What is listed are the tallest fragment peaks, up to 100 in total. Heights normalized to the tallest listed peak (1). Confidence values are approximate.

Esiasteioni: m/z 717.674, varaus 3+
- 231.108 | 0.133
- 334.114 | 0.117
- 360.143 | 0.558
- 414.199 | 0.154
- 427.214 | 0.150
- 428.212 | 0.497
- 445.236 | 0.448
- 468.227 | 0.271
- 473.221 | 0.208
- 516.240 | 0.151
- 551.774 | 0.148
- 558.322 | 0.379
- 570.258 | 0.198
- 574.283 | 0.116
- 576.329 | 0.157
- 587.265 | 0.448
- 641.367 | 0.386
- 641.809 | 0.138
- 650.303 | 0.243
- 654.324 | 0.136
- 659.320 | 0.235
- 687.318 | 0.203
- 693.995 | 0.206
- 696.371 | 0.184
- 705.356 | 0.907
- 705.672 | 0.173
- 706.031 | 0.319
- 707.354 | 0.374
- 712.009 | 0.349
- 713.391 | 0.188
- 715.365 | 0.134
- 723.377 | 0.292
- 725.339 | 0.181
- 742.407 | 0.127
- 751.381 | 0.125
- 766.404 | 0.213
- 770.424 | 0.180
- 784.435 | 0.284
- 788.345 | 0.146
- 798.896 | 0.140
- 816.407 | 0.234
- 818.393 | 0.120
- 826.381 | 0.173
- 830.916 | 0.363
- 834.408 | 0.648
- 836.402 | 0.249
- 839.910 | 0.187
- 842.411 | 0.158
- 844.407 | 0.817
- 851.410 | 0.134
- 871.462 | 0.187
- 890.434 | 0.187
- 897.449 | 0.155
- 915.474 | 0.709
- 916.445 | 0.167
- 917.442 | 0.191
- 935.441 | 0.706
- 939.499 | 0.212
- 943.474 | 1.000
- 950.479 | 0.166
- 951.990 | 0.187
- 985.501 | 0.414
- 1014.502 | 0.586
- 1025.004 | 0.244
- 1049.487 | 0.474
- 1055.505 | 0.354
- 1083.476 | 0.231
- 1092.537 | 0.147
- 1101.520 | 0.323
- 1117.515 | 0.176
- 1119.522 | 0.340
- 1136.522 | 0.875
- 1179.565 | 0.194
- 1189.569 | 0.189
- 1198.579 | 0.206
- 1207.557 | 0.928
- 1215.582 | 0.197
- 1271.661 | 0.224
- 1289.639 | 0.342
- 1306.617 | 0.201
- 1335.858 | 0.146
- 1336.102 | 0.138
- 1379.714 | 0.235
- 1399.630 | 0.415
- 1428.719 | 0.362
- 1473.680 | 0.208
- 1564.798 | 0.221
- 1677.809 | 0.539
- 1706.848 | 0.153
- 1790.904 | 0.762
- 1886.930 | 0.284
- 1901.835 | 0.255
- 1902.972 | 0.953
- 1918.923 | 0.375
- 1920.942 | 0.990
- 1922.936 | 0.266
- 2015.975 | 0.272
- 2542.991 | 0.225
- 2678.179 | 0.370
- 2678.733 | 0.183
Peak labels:
ion	m/z
b3	360.143
b7-NH3^2	414.199
y4-H2O	445.236
y8-H2O^2	468.227
b4	473.221
y5-H2O	558.322
y5	576.329
b5	587.265
b12^2	650.303
y12^2	654.324
y6-H2O	705.356
parent-NH3^3	712.009
b6	715.365
y6	723.377
b14^2	788.345
a7	816.407
b7-H2O	826.381
y7-H2O	834.408
y15^2	839.910
b7	844.407
y8-H2O	935.441
b8	943.474
b9	1014.502
b11	1198.579
y17	1920.942
Matches:
- TEELNKEVASN[-17.0265]TEM[+15.9949]IQTSK, probability 70%
- another sequence or form, probability 30%
Measured neutral mass: 2150.000 Da

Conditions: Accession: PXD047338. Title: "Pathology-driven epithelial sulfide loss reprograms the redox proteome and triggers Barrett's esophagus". Sample organism: Homo sapiens. Sample details: material: esophageal biopsy. The proteins underwent trypsin digestion. Run on timsTOF Pro 2.